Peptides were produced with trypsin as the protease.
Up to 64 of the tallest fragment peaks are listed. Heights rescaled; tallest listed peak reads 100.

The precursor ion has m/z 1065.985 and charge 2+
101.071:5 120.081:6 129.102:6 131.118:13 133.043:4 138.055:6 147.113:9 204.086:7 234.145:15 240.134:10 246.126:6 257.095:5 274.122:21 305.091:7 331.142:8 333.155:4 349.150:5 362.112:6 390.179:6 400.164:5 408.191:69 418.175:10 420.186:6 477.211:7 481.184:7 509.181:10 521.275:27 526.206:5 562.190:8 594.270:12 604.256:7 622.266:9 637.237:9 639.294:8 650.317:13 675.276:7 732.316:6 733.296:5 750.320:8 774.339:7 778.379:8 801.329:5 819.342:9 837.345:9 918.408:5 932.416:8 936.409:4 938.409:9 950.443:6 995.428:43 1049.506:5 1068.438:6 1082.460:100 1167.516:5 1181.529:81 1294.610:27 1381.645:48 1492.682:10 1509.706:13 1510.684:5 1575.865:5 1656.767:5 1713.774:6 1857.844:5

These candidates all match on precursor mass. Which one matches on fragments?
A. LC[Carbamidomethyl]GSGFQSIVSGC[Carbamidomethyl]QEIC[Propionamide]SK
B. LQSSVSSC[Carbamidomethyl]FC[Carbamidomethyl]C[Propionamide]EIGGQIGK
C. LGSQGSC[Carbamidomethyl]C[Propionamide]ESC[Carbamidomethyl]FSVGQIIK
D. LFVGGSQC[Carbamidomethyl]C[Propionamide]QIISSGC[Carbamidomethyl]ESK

A, that is, LC[Carbamidomethyl]GSGFQSIVSGC[Carbamidomethyl]QEIC[Propionamide]SK.

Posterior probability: 90%
Peak identities:
mz,ion
1082.460,y9
1181.529,y10
408.191,y3
1381.645,y12
995.428,y8
521.275,y4
1294.610,y11
274.122,b2
234.145,y2
1509.706,y13
650.317,y5
594.270,a6
1492.682,y13-NH3
418.175,b4
819.342,b8-H2O
147.113,y1
622.266,b6
938.409,y7
639.294,y11-NH3^2+
750.320,b7
778.379,y6
331.142,b3
305.091,int(C[Carbamidomethyl]GS)
604.256,b6-H2O
950.443,b9
129.102,y1-H2O
732.316,b7-H2O
362.112,int(C[Carbamidomethyl]GSG)
420.186,int(SGFQ)
390.179,y3-H2O
120.081,imm. F
246.126,a2
1656.767,y14
1857.844,y17
400.164,b4-H2O
349.150,int(GSGF)
101.071,imm. Q
1049.506,b10
733.296,b7-NH3
133.043,imm. C(cam)
333.155,int(GFQ)